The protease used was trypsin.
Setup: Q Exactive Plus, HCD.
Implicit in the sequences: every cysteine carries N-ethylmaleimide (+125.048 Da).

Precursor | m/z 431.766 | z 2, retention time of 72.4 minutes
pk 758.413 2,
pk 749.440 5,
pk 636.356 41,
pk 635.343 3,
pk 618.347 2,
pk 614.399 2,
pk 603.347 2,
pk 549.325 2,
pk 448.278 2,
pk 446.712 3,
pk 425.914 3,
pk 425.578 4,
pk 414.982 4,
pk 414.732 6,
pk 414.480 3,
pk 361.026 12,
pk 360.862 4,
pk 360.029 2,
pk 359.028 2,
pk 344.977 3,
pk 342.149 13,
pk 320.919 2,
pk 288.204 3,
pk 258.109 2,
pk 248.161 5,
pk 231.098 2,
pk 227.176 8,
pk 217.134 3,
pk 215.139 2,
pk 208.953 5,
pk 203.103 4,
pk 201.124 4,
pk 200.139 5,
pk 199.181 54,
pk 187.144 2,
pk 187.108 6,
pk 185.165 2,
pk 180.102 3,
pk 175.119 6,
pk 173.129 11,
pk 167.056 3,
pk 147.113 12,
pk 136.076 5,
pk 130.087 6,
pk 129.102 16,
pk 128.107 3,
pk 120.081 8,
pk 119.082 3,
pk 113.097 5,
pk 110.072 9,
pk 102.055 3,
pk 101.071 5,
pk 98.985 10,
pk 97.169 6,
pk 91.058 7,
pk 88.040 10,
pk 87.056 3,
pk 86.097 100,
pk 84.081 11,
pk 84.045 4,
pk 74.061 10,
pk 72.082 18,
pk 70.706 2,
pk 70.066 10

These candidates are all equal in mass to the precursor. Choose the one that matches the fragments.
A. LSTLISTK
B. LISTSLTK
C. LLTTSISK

The answer is LISTSLTK, option B. The counts of b and y ions that match are 5 for A, 7 for B and 4 for C.

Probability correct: 0.99
Labelled peaks: imm. T 74.061, imm. K-NH3 84.081, imm. L/I 86.097, y(1)-H2O 129.102, y(1)-NH3 130.087, y(1) 147.113, IS-CO internal 173.129, LT-CO internal 187.144, a(2) 199.181, IS internal 201.124, LT internal 215.139, b(2) 227.176, y(2) 248.161, y(4) 448.278, y(5) 549.325, y(6)-H2O 618.347, y(6) 636.356, y(7) 749.440